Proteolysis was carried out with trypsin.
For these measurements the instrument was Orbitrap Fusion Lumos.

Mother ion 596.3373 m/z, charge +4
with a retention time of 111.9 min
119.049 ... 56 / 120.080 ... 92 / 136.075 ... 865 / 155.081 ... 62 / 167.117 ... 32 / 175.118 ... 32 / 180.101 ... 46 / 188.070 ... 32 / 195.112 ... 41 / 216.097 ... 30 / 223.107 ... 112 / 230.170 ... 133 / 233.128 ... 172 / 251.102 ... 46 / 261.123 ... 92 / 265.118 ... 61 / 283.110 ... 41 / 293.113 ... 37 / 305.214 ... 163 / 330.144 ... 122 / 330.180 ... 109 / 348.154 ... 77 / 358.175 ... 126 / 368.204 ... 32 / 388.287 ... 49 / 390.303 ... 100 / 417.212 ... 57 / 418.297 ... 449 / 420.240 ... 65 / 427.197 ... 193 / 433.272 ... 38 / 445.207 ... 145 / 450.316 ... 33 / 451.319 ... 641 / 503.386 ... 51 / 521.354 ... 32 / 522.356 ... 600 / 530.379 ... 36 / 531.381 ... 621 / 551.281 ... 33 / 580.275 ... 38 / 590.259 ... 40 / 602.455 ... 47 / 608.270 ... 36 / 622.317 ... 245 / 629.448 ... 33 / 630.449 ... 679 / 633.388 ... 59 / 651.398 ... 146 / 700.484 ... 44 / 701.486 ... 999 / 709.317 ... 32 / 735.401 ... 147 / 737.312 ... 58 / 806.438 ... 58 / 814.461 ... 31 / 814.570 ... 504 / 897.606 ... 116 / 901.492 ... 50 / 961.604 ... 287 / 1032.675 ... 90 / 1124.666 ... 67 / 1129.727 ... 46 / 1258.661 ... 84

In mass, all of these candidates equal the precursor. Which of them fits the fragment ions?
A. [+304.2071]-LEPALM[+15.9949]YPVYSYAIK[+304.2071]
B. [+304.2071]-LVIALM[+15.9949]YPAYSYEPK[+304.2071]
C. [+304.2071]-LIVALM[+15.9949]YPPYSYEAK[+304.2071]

C. The counts of b and y ions that match are 2 for A, 8 for B and 13 for C.

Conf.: very high, 99%
Annotated peaks: 136.075 = Imm-Y | 167.117 = internal PP-CO | 195.112 = internal PP | 223.107 = internal YS-CO | 233.128 = internal YP-CO | 251.102 = internal YS | 261.123 = internal YP | 265.118 = internal YE-CO | 293.113 = internal YE | 305.214 = cleaved tag | 330.144 = internal PYS-H2O | 348.154 = internal PYS | 358.175 = internal YPP | 390.303 = a1 | 418.297 = b1 | 445.207 = internal PPYS | 451.319 = y1 | 503.386 = a2 | 522.356 = y2 | 531.381 = b2 | 602.455 = a3 | 608.270 = internal PPYSY | 630.449 = b3 | 633.388 = y3-H2O | 651.398 = y3 | 701.486 = b4 | 737.312 = internal PPYSYE | 814.461 = y4 | 814.570 = b5 | 897.606 = b6-CH4SO | 901.492 = y5 | 961.604 = b6 | 1124.666 = b7 | 1258.661 = y8